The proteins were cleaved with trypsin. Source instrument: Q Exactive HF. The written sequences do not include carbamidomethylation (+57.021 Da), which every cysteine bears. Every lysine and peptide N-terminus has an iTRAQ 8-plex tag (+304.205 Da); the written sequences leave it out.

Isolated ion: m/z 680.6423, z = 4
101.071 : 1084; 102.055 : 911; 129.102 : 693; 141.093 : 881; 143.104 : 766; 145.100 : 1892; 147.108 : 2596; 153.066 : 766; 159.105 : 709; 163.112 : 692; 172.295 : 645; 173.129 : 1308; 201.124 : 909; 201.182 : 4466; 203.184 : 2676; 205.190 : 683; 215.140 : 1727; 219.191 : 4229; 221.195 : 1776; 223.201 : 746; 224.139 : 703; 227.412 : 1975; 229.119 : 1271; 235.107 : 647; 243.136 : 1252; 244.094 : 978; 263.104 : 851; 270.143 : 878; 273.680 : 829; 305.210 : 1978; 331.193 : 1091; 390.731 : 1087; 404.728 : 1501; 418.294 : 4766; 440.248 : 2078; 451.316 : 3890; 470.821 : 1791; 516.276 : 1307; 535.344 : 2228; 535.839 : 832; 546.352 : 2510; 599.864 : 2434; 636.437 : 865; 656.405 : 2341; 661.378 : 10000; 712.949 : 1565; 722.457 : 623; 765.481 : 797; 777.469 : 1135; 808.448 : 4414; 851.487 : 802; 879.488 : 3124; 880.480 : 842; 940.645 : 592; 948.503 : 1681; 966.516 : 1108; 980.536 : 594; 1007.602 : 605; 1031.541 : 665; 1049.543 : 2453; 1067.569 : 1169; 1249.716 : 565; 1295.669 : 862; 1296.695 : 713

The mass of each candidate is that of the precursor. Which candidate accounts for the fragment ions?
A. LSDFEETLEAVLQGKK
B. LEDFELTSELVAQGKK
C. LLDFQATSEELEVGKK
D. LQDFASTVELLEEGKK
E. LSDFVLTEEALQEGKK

The answer is LQDFASTVELLEEGKK, option D. Ion types: b and y; matched: 4 for A, 4 for B, 4 for C, 16 for D and 5 for E.

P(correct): 99%
Fragment annotation: [(101.07, "imm Q"), (102.06, "imm E"), (173.13, "TV-CO internal"), (201.12, "TV internal"), (229.12, "VE internal"), (305.21, "tag ion"), (418.29, "b1"), (451.32, "y1"), (470.82, "y3++"), (535.34, "y4++"), (546.35, "b2"), (599.86, "y5++"), (656.41, "y6++"), (661.38, "b3"), (712.95, "y7++"), (777.47, "y8++"), (808.45, "b4"), (851.49, "a5"), (879.49, "b5"), (940.65, "y3"), (948.50, "b6-H2O"), (966.52, "b6"), (1049.54, "b7-H2O"), (1067.57, "b7"), (1295.67, "b9")]